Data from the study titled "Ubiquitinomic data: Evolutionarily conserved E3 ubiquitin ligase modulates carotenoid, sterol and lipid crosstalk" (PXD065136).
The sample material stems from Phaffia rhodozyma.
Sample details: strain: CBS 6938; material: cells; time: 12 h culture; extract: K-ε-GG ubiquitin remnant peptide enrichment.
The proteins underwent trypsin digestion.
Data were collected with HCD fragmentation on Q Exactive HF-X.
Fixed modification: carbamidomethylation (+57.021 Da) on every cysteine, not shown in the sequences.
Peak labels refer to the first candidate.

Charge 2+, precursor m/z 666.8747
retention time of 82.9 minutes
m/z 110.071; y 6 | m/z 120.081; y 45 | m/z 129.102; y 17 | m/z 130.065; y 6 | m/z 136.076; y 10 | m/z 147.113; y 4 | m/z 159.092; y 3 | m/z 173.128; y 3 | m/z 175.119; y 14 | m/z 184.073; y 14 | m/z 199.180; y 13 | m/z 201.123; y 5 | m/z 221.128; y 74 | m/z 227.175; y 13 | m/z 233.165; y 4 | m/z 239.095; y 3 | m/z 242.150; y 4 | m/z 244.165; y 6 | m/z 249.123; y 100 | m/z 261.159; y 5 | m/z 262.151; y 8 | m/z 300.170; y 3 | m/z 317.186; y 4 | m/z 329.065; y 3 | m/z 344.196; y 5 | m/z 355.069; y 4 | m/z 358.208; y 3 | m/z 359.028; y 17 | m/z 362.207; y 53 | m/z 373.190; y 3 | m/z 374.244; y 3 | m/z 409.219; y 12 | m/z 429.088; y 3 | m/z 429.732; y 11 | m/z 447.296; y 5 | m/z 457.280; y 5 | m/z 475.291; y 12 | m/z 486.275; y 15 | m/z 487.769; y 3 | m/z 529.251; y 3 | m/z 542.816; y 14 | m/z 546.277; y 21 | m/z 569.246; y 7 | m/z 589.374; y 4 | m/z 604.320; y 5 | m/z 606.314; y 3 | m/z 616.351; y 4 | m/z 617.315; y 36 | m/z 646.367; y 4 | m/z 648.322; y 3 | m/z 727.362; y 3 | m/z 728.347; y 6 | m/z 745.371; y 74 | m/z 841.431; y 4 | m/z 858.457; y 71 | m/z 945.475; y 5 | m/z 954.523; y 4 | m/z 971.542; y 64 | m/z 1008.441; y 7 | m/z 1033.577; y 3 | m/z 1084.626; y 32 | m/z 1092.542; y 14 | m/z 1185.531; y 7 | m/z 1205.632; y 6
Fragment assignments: 175.119: y1, 262.151: y2, 409.219: y3, 546.277: y4, 617.315: y5, 745.371: y6, 373.190: y6^2, 858.457: y7, 429.732: y7^2, 971.542: y8, 486.275: y8^2, 1084.626: y9, 542.816: y9^2, 616.351: y10^2, 249.123: b2, 362.207: b3, 475.291: b4, 529.251: y4-NH3, 727.362: y6-H2O, 728.347: y6-NH3, 841.431: y7-NH3, 954.523: y8-NH3, 344.196: b3-H2O, 457.280: b4-H2O, 221.128: a2, 447.296: a4, 199.180: internal IL-CO, 227.175: internal IL, 233.165: internal FI-CO, 242.150: internal LQ, 261.159: internal FI, 374.244: internal FIL, 110.071: Imm-H, 120.081: Imm-F
Suggested sequence: TFILLQAHFSR
Probability: 0.99
Modifications: none
Explained intensity: 80%
Bonds covered: 10 of 10
Protein: RNA helicase (A0A0F7SVN7)
Residues: 1935-1945
Taxon: Phaffia rhodozyma
Order taken from the database: none